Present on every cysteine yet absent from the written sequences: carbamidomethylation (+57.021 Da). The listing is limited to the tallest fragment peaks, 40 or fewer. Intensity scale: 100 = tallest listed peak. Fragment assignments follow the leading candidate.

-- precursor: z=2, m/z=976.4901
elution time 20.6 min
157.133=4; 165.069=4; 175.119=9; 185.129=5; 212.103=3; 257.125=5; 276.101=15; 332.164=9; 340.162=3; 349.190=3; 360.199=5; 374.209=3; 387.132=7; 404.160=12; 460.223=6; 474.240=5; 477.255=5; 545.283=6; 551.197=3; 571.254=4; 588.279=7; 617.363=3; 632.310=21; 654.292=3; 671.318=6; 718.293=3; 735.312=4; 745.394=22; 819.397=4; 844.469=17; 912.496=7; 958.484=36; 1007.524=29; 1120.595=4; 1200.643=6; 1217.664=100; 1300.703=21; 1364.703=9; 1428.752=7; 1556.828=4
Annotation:
1217.664	y11
1007.524	y9
745.394	y7
1300.703	y12-CH4SO
632.310	y6
844.469	y8
276.101	internal-M[Oxidation]Q
404.160	internal-M[Oxidation]QQ
332.164	b3
175.119	y1
1364.703	y12
1428.752	y13-CH4SO
588.279	b5
1200.643	y11-NH3
545.283	y5
671.318	b6-CH4SO
460.223	b4
185.129	b2
474.240	y4
257.125	internal-QQ
360.199	y3
157.133	a2
1120.595	y10
571.254	b5-NH3
735.312	b6
551.197	internal-M[Oxidation]QQM[Oxidation]
374.209	internal-PIY
718.293	b6-NH3
Best match: ALM[Oxidation]QQM[Oxidation]PIYVLSANGQR
Match confidence: almost certain, 99%
Formula: C83H138N24O26S2
Precursor error: +0.0 ppm
Intensity explained: 81%
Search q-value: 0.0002
From protein: Serine/threonine kinase YeaG (VC_1872, Q9KQX5)
Protein positions: 125-141
Organism: Vibrio cholerae
Observed mass: 1950.966 Da
Order not fixed by the main ion series: A1-L2, G15-Q16

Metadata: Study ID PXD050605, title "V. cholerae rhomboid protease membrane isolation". organism=Vibrio cholerae O1 biovar El Tor str. N16961. Protease used: trypsin. Acquisition instrument: Orbitrap Fusion Lumos.